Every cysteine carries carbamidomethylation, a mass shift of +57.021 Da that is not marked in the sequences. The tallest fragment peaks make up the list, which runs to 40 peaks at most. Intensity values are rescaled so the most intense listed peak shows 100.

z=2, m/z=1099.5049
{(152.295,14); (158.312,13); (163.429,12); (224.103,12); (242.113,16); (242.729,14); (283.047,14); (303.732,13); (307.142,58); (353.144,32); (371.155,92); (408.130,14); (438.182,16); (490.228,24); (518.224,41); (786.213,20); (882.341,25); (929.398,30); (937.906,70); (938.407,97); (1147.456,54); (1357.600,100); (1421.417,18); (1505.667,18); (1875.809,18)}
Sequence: (-17.03)-QLVPGSEFPLHQENSNMCK, probability 0.90
PTMs: cyclisation to pyroglutamate on the N-terminus | Chemical formula: C94H144N26O31S2 | Precursor error: +0.9 ppm | Backbone bonds with an ion: 6 of 18 | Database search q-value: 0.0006 | Organism: Sparus aurata | Precursor neutral mass: 2196.995 Da | Order not shown by the fragments: Q1-V3, P4-F8, P9-L10, H11-Q12, E13-N16, C18-K19
Peak annotations:
{(152.295,14) ?; (158.312,13) ?; (163.429,12) ?; (224.103,12) int(PGS-H2O); (242.113,16) int(PGS); (242.729,14) ?; (283.047,14) ?; (303.732,13) ?; (307.142,58) y2; (353.144,32) ?; (371.155,92) int(PGSE); (408.130,14) ?; (438.182,16) y3; (490.228,24) ?; (518.224,41) int(PGSEF); (786.213,20) ?; (882.341,25) y7; (929.398,30) y16-NH3^2+; (937.906,70) y16^2+; (938.407,97) y16^2+ isotope; (1147.456,54) y9; (1357.600,100) y11; (1421.417,18) ?; (1505.667,18) ?; (1875.809,18) ?}

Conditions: Organism(s): Sparus aurata. Experimental condition: material: liver; trial: net handling; time: 45 days. Cleavage enzyme: trypsin. Mass spectrometer: Q Exactive.